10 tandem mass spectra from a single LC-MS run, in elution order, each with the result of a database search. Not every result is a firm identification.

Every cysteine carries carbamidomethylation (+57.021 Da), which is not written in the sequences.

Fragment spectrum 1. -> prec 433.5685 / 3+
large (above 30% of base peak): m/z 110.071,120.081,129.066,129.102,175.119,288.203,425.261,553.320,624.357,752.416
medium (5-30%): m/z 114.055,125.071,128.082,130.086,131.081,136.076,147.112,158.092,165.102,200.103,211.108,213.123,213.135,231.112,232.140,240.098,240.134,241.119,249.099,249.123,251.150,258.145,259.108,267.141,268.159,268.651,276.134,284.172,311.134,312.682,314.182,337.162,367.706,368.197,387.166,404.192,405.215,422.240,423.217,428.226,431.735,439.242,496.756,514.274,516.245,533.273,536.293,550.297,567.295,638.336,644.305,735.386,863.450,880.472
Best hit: KE[Methyl]FQQAQHLR (0.30)
Annotation:
mz,ion
110.07,imm H
120.08,imm F
158.09,y1-NH3
175.12,y1
200.10,int QA
213.14,y3²⁺
251.15,int HL
268.65,y4-NH3²⁺
276.13,int FQ
288.20,y2
312.68,y5²⁺
337.16,int AQH
368.20,y6-NH3²⁺
404.19,int FQQ
425.26,y3
514.27,y8²⁺
536.29,y4-NH3
553.32,y4
624.36,y5
735.39,y6-NH3
752.42,y6
863.45,y7-NH3
880.47,y7

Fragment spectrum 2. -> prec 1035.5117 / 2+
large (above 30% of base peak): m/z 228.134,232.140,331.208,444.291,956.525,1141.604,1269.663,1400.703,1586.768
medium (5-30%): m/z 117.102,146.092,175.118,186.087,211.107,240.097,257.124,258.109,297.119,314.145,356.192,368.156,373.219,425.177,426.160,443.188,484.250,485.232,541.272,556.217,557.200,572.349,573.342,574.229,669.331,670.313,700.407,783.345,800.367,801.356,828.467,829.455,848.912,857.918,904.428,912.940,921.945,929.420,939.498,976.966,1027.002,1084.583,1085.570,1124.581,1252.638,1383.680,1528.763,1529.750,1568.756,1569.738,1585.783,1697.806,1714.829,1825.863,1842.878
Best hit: VQQQGQ[Deamidated]MQGQQQQQIVGR (0.99)
Calculated monoisotopic mass: 2069.0072 Da; Matched intensity: 79%; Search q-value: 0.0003; Organism: Brassica napus; Order not shown by the fragments: V1-Q2
Annotation:
mz,ion
175.12,y1
186.09,int QG
211.11,b2-NH3
228.13,b2
232.14,y2
257.12,int QQ
314.15,int QQG
331.21,y3
356.19,b3
443.19,int QQGQ[Deamidated]
444.29,y4
484.25,b4
541.27,b5
572.35,y5
670.31,b6
700.41,y6
783.35,b7-H2O
801.36,b7
828.47,y7
857.92,y15²⁺
921.95,y16²⁺
929.42,b8
939.50,y8-NH3
956.53,y8
1027.00,prec-NH3²⁺
1084.58,y9
1124.58,y10-NH3
1141.60,y10
1252.64,y11-NH3
1269.66,y11
1383.68,y12-NH3
1400.70,y12
1529.75,y13
1569.74,y14-NH3
1586.77,y14
1697.81,y15-NH3
1714.83,y15
1825.86,y16-NH3
1842.88,y16

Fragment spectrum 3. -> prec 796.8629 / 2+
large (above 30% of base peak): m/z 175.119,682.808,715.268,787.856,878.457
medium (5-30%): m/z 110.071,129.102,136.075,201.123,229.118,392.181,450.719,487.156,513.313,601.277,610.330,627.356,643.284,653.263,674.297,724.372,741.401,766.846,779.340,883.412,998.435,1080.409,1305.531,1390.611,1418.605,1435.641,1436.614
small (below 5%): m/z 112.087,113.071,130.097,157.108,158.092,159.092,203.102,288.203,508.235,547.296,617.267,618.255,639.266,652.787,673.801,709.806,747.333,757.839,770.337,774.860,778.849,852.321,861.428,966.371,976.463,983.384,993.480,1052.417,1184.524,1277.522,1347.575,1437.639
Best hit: VEYWDHNNPQIR plus a sodium ion in place of a proton (+21.982 Da), site not determined (0.90)
Annotation:
mz,ion
110.07,imm H
112.09,imm R-NH3
136.08,imm Y
157.11,y1-H2O
158.09,y1-NH3
159.09,imm W
175.12,y1
201.12,a2
229.12,b2
288.20,y2
392.18,b3
487.16,int YWD[Cation:Na]
508.24,y8²⁺
513.31,y4
601.28,y9²⁺
610.33,y5-NH3
627.36,y5
653.26,b10²⁺
673.80,y10-H2O²⁺
674.30,y10-NH3²⁺
682.81,y10²⁺
709.81,b11²⁺
715.27,b5
724.37,y6-NH3
741.40,y6
747.33,y11²⁺
787.86,prec-H2O²⁺
852.32,b6
861.43,y7-NH3
878.46,y7
966.37,b7
998.44,y8-NH3
1052.42,a8
1080.41,b8
1184.52,y9-NH3
1277.52,a10
1305.53,b10
1347.58,y10-NH3
1390.61,a11
1418.61,b11

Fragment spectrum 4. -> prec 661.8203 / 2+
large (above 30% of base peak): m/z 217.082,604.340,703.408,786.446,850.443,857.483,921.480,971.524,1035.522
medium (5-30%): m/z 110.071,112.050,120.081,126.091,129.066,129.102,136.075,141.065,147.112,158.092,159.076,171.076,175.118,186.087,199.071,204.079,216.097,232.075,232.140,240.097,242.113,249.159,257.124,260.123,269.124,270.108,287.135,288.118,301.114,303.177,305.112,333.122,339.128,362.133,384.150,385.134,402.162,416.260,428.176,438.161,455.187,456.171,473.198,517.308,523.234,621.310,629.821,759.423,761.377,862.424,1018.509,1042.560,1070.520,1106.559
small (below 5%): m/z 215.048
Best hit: TN[Deamidated]ANAM[Oxidation]VSTLAGR (0.98)
Calculated monoisotopic mass: 1321.6296 Da; Matched intensity: 71%; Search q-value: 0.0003; Order not shown by the fragments: T1-N2
Annotation:
mz,ion
129.07,int AG
158.09,y1-NH3
175.12,y1
186.09,int AN
199.07,b2-H2O
217.08,b2
232.14,y2
257.12,int ANA
260.12,a3
270.11,b3-H2O
288.12,b3
301.11,int N[Deamidated]AN
303.18,y3
333.12,int NAM[Oxidation]
384.15,b4-H2O
385.13,b4-NH3
402.16,b4
416.26,y4
455.19,b5-H2O
456.17,b5-NH3
473.20,b5
517.31,y5
604.34,y6
629.82,prec-CH4SO²⁺
703.41,y7
786.45,y8-CH4SO
850.44,y8
857.48,y9-CH4SO
921.48,y9
971.52,y10-CH4SO
1035.52,y10
1042.56,y11-CH4SO
1106.56,y11

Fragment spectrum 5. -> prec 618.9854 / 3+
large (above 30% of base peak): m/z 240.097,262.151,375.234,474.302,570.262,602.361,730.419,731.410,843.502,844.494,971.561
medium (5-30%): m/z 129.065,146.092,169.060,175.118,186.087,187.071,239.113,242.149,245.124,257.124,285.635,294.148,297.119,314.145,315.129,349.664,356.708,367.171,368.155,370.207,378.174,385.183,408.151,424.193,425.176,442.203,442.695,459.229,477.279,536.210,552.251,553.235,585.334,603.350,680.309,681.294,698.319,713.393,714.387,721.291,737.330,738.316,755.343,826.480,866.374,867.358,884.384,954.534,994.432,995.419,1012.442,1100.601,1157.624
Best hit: QQQGQQGQ[Deamidated]QLQQVISR (0.99)
Calculated monoisotopic mass: 1853.9344 Da; Matched intensity: 80%; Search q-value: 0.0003; Order not shown by the fragments: none
Annotation:
mz,ion
175.12,y1
186.09,int QG
187.07,int GQ[Deamidated]
239.11,b2-H2O
240.10,b2-NH3
242.15,int QL
245.12,y2-NH3
257.12,b2
262.15,y2
314.15,int QQG
315.13,int QGQ[Deamidated]
356.71,y6-H2O²⁺
367.17,b3-H2O
368.16,b3-NH3
370.21,int QLQ
375.23,y3
385.18,b3
424.19,b4-H2O
425.18,b4-NH3
442.20,b4
474.30,y4
477.28,y8-H2O²⁺
552.25,b5-H2O
553.24,b5-NH3
570.26,b5
585.33,y5-NH3
602.36,y5
680.31,b6-H2O
681.29,b6-NH3
698.32,b6
713.39,y6-NH3
730.42,y6
737.33,b7-H2O
738.32,b7-NH3
755.34,b7
826.48,y7-NH3
843.50,y7
866.37,b8-H2O
867.36,b8-NH3
884.38,b8
954.53,y8-NH3
971.56,y8
994.43,b9-H2O
995.42,b9-NH3
1012.44,b9
1100.60,y9
1157.62,y10

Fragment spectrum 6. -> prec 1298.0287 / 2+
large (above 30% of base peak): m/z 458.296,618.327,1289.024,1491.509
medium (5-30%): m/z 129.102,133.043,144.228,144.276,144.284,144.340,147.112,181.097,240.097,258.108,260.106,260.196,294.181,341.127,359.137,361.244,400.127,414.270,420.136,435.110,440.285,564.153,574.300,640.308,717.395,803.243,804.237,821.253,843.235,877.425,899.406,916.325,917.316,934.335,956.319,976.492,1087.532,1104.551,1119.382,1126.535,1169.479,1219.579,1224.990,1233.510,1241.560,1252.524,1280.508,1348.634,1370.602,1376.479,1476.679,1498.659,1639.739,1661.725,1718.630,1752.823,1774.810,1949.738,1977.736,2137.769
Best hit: EQCCNELYQEDQVCVCPTLK with a sodium ion in place of a proton (+21.982 Da) (unlocalised) (0.90)
Annotation:
mz,ion
129.10,y1-H2O
133.04,imm C(cam)
147.11,y1
240.10,b2-H2O
258.11,b2
260.11,int VC
260.20,y2
341.13,int CPT-H2O
359.14,int CPT
361.24,y3
400.13,b3-H2O
420.14,int CVC
435.11,int CCN
440.29,y4-H2O
458.30,y4
618.33,y5
717.40,y6
843.24,b6
877.43,y7
956.32,b7
976.49,y8
1087.53,y9-NH3
1104.55,y9
1119.38,b8
1169.48,y18²⁺
1219.58,y10
1224.99,y19-NH3²⁺
1233.51,y19²⁺
1289.02,prec-H2O²⁺
1376.48,b10
1476.68,y12
1491.51,b11
1639.74,y13
1718.63,b13
1752.82,y14
1949.74,a15
1977.74,b15
2137.77,b16

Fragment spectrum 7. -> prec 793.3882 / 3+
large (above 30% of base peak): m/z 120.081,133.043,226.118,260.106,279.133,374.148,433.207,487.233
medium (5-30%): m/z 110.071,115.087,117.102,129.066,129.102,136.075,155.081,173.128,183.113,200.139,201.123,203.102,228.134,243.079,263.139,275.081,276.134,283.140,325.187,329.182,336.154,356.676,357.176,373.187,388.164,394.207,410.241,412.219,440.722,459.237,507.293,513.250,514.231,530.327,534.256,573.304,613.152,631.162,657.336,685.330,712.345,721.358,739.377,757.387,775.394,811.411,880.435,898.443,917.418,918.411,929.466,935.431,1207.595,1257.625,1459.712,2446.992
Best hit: VCNIPQVSICPFQK[Lactyl]TTPGPY (0.70)
Annotation:
mz,ion
120.08,imm F
133.04,imm C(cam)
136.08,imm Y
155.08,int PG
173.13,int SI-CO
183.11,int SI-H2O
200.14,int NI-CO
201.12,int SI
203.10,int TT
226.12,int PQ
228.13,int NI
260.11,b2
275.08,int CN
276.13,int FQ
279.13,y2
325.19,int NIP
329.18,int QK[Lactyl]
336.15,y3
357.18,int TTPG
373.19,int PFQ
374.15,b3
388.16,int CNI
412.22,int PQVS
433.21,y4
459.24,a4
487.23,b4
534.26,y5
573.30,int PFQK[Lactyl]
685.33,int PQVSIC
712.35,b6
775.39,int PFQK[Lactyl]TT
811.41,b7
880.44,b8-H2O
898.44,b8
1207.60,y10

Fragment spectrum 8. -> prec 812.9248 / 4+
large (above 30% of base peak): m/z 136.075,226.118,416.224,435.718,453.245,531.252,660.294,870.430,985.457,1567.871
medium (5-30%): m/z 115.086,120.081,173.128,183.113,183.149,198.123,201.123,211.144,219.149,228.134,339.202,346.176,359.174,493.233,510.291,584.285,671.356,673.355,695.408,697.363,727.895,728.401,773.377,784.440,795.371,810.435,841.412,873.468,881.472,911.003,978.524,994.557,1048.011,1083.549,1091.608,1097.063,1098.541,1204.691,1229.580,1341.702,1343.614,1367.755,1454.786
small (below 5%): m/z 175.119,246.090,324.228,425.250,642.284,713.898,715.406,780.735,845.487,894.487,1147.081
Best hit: VTYPIIADPNKEIIPQLNMIDPIEN[Deamidated]GPSR (0.99)
Calculated monoisotopic mass: 3247.6799 Da; Matched intensity: 81%; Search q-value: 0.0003; Order not shown by the fragments: V1-T2, Y3-D8, P9-E12, P15-L17, G26-S28
Annotation:
mz,ion
136.08,imm Y
173.13,a2
175.12,y1
183.11,b2-H2O
183.15,int PI-CO
198.12,int PQ-CO
201.12,b2
211.14,int PI
226.12,int PQ
228.13,int LN
246.09,int NM
324.23,int PII
339.20,int IPQ
346.18,b3-H2O
359.17,int LNM
416.22,y4
435.72,y8²⁺
453.25,int PQLN
493.23,y9²⁺
510.29,int PIIAD
531.25,y5
584.29,int PQLNM
642.28,y6-H2O
660.29,y6
671.36,b12²⁺
695.41,int PNKEII
727.90,b13²⁺
728.40,b13²⁺ isotope
773.38,y7
784.44,b14²⁺
841.41,y15²⁺
870.43,y8
873.47,b8
985.46,y9
1098.54,y10
1229.58,y11
1341.70,b12
1343.61,y12
1454.79,b13
1567.87,b14

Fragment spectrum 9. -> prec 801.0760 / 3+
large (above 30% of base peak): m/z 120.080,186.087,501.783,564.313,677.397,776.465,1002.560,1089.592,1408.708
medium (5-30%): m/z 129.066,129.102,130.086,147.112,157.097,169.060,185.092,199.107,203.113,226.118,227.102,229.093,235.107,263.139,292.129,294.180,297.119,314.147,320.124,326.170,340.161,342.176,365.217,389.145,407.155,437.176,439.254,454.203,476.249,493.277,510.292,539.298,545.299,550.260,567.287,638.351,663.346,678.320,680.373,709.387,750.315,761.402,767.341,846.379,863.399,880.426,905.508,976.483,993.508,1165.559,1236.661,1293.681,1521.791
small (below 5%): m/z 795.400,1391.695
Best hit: GQQPQNNILN[Deamidated]GFSPEVLAQAFK (0.99)
Calculated monoisotopic mass: 2400.2074 Da; Matched intensity: 91%; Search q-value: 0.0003; Order not shown by the fragments: G1-Q2, P4-N7
Annotation:
mz,ion
120.08,imm F
129.10,y1-H2O
130.09,y1-NH3
147.11,y1
157.10,int SP-CO
169.06,b2-NH3
185.09,int SP
186.09,b2
199.11,int PE-CO
226.12,int QP
227.10,int PE
229.09,int NN
235.11,int FS
292.13,int GFS
294.18,y2
297.12,b3-NH3
314.15,b3
320.12,int N[Deamidated]GF
326.17,int PEV
340.16,int PQN
342.18,int NNI
365.22,y3
407.16,int N[Deamidated]GFS
439.25,int PEVL
454.20,int PQNN
476.25,y4-NH3
493.28,y4
501.78,y9²⁺
510.29,int PEVLA
545.30,y10²⁺
564.31,y5
567.29,int PQNNI
638.35,int PEVLAQ
677.40,y6
680.37,int PQNNIL
750.32,b7-NH3
761.40,y14²⁺
767.34,b7
776.47,y7
795.40,prec-NH3³⁺
863.40,b8-NH3
880.43,b8
905.51,y8
976.48,b9-NH3
993.51,b9
1002.56,y9
1089.59,y10
1165.56,b11
1236.66,y11
1293.68,y12
1408.71,y13
1521.79,y14

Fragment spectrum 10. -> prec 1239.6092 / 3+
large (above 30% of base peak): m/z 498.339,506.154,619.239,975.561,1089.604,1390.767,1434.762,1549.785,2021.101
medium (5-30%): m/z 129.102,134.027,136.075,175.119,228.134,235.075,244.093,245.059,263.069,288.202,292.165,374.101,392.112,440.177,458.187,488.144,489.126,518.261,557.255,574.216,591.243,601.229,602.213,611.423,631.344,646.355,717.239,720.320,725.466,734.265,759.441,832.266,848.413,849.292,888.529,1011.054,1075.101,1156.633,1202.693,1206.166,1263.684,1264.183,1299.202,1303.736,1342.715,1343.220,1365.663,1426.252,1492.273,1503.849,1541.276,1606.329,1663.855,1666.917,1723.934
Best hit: none found

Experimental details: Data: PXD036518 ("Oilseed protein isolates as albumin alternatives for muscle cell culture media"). Proteins were subjected to digestion with trypsin. How were the spectra acquired? On Orbitrap Exploris 480, using HCD.